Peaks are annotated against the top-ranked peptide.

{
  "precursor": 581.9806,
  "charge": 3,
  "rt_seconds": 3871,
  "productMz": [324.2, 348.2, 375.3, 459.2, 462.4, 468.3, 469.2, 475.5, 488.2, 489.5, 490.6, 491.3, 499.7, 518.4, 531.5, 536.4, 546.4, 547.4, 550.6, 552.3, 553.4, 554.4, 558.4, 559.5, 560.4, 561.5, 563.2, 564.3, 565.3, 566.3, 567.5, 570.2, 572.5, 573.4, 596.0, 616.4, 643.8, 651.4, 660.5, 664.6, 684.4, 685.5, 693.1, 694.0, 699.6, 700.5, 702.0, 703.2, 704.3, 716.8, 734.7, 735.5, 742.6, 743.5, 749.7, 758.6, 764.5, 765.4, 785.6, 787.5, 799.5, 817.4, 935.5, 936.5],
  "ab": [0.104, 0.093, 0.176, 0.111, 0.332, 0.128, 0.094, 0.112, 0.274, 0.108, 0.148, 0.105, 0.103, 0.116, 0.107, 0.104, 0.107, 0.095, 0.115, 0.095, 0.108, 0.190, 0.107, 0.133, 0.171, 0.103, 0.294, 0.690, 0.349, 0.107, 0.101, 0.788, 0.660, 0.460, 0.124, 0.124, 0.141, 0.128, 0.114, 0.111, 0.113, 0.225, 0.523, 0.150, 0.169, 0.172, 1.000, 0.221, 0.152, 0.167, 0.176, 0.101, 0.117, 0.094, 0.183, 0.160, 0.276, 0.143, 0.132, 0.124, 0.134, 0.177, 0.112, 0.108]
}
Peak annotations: 375.3: y3 | 488.2: y4 | 616.4: y5 | 817.4: y7 | 596.0: y10²⁺ | 702.0: y12²⁺ | 758.6: y13²⁺ | 651.4: b6 | 764.5: b7 | 785.6: b14²⁺ | 324.2: b3-H2O | 765.4: b7 13C
Sequence: EVLPDPLYNSQLVTR [secure]
Modifications: none
Chemical formula: C78H126N20O25
Mass error: -0.2 ppm
Matched intensity: 22%
Cleavages seen: 10 of 14
Neutral mass: 1742.920 Da
Order taken from the database: E1-V2, P4-D5, N9-S10, V13-T14

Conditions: Digestion enzyme: trypsin. Acquired on LTQ Orbitrap Velos with CID. Low-resolution MS/MS; allow 0.5 m/z on fragment masses.